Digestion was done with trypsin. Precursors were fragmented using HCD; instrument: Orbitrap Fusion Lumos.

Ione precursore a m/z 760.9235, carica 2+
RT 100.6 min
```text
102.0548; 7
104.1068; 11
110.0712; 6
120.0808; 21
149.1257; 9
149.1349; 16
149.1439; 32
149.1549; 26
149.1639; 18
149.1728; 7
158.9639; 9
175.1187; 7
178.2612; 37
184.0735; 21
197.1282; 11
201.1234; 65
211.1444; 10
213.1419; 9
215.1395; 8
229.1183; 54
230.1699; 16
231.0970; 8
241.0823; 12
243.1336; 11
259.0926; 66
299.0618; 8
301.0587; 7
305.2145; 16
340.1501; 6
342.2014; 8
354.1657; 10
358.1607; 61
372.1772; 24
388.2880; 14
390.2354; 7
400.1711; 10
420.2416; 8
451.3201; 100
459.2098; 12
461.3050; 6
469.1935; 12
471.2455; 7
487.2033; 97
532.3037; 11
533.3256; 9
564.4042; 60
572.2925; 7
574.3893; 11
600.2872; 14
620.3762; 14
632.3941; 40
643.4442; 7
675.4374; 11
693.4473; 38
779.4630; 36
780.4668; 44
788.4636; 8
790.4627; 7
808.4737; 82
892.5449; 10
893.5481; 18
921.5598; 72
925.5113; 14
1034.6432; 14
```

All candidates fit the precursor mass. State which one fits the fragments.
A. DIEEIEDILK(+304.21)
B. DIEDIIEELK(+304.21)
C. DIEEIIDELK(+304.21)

C fits best.

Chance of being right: 0.99
Assigned peaks:
y1	451.3201
y2	564.4042
y3	693.4473
y4	808.4737
y5	921.5598
y6	1034.6432
b2	229.1183
b3	358.1607
b4	487.2033
b5	600.2872
y3-H2O	675.4374
y4-H2O	790.4627
b3-H2O	340.1501
b4-H2O	469.1935
a2	201.1234
a4	459.2098
a5	572.2925
internal IE-CO	215.1395
internal EE-CO	231.0970
internal EE-H2O	241.0823
internal IE	243.1336
internal EE	259.0926
internal IID	342.2014
internal IEE-H2O	354.1657
internal IEE	372.1772
internal EIID	471.2455
immonium E	102.0548
cleaved tag	305.2145